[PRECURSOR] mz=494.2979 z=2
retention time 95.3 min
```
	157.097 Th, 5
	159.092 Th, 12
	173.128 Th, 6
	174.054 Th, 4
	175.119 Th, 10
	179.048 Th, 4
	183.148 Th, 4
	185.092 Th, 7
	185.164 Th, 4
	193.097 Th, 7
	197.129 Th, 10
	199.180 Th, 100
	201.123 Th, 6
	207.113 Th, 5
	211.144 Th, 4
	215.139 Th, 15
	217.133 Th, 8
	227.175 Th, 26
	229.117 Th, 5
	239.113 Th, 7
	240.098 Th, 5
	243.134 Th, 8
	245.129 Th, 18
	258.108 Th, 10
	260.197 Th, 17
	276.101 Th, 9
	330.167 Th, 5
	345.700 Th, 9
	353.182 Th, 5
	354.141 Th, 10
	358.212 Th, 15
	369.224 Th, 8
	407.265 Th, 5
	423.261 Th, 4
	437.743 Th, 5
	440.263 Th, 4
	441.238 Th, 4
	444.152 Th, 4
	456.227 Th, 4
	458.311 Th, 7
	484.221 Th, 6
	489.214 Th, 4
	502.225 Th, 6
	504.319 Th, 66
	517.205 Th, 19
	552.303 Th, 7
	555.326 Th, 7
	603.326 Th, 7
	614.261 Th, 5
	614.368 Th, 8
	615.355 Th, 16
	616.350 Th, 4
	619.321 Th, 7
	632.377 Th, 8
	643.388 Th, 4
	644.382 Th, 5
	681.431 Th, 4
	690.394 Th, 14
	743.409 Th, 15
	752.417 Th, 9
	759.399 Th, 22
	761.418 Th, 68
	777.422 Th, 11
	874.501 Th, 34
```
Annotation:
a2+ 199.180
internal-LE-CO 215.139
internal-PF-CO 217.133
b2+ 227.175
internal-EQ-H2O 240.098
internal-LE 243.134
internal-PF 245.129
internal-EQ 258.108
y2+ 260.197
internal-PFI 358.212
y3+ 407.265
y4+ 504.319
y5-NH3+ 615.355
y5+ 632.377
y6-H2O+ 743.409
y6+ 761.418
y7+ 874.501
Sequences that fit: {"LLEQPFIK": "very strong, 99%"}
PTMs: none | Elemental formula: C48H78N10O12 | Theoretical neutral mass: 986.5801 Da | Error: +1.2 ppm | Matched intensity: 57% | Bonds covered: 6 of 7 | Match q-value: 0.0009 | Taxon: Aquifex aeolicus | Precursor neutral mass: 986.581 Da | Cleavage: one end was not made by the enzyme

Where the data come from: The sample was obtained from Aquifex aeolicus. Conditions of this sample: strain: VF5; material: cells; medium: SME mineral medium with thiosulfate under H2/CO2; time: late exponential phase; extract: total protein extract (5% SDS), S-Trap digestion. Enzyme: trypsin. MS2 spectra: HCD, acquired on Q Exactive.